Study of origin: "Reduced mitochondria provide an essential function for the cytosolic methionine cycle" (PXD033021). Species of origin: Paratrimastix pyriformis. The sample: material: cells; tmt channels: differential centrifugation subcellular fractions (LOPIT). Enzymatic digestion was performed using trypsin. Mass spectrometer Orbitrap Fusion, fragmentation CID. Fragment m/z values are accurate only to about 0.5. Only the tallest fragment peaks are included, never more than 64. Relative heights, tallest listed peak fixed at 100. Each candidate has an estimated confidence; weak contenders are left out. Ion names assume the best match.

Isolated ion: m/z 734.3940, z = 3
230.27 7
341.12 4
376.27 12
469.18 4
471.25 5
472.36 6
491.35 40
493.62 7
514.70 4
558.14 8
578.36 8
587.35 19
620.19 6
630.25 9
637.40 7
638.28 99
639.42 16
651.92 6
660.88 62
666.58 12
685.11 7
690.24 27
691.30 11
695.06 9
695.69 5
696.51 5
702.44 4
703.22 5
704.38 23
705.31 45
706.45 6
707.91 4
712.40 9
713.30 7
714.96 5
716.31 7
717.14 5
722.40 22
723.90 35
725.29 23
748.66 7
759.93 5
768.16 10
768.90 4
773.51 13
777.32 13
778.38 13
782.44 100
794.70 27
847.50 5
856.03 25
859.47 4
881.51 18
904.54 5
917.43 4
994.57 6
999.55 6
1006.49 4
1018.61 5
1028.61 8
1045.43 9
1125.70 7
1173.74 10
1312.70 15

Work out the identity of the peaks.
376.27 y(1), 491.35 y(2), 638.28 y(3), 794.70 y(5), 881.51 y(6), 1028.61 y(7), 471.25 b(2), 558.14 b(3), 705.31 b(4), 917.43 b(6), 1045.43 b(7), 1173.74 b(8), 587.35 b(8)++, 660.88 b(9)++, 704.38 b(10)++, 782.44 b(12)++, 856.03 b(13)++, 777.32 y(5)-NH3, 578.36 b(8)-H2O++, 651.92 b(9)-H2O++, 723.90 b(11)-H2O++, 773.51 b(12)-H2O++, 904.54 b(14)-H2O++, 639.42 y(3) isotope, 706.45 b(4) isotope

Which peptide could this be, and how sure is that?
  (+229.16)-QLSFPDQQFSGVFDK(+229.16) [99%]